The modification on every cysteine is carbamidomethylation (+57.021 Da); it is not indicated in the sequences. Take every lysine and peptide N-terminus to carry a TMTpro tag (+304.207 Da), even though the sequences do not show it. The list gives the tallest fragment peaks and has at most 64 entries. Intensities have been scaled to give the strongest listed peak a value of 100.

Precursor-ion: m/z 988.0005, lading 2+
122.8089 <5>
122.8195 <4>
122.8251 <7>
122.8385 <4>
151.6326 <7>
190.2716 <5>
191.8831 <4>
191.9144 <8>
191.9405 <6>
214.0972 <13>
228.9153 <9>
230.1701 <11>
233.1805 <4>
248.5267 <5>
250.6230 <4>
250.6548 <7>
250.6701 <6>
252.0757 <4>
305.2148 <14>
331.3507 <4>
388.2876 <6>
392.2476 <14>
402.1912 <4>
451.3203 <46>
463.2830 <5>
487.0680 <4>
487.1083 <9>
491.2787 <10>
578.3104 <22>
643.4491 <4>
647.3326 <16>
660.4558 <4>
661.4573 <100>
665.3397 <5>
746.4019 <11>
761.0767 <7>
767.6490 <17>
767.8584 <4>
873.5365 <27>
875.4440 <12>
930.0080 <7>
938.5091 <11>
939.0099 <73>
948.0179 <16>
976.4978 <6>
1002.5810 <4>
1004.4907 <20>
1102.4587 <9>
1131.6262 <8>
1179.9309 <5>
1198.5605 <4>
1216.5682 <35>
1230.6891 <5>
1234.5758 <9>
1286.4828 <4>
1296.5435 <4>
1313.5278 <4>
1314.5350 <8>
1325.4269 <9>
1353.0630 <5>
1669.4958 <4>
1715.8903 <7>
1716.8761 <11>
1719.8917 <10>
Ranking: {"SADS(+79.97)VEEPDPLK": 0.99}
Chemical formula: C70[13C]14H138N15[15N]4O32P | Precursor mass error: +1.0 ppm | Intensity explained: 59% | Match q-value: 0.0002
Peak labels: y1+ at 451.3203 | y3+ at 661.4573 | y5+ at 873.5365 | y6+ at 1002.5810 | y7+ at 1131.6262 | y8+ at 1230.6891 | b1+ at 392.2476 | b2+ at 463.2830 | b3+ at 578.3104 | b7+ at 1102.4587 | b9+ at 1314.5350 | y3-H2O+ at 643.4491 | b4-H3PO4+ at 647.3326 | b5-H3PO4+ at 746.4019 | b6-H3PO4+ at 875.4440 | b7-H3PO4+ at 1004.4907 | b9-H3PO4+ at 1216.5682 | b9-H2O+ at 1296.5435 | parent-H3PO4++ at 939.0099 | cleaved tag at 305.2148

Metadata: Sample organism: Mus musculus. The sample: material: whole brain; time: postnatal day 21; extract: phosphopeptide immunoaffinity enrichment. The peptides come from proteins digested with trypsin. Instrument: Orbitrap Fusion, HCD.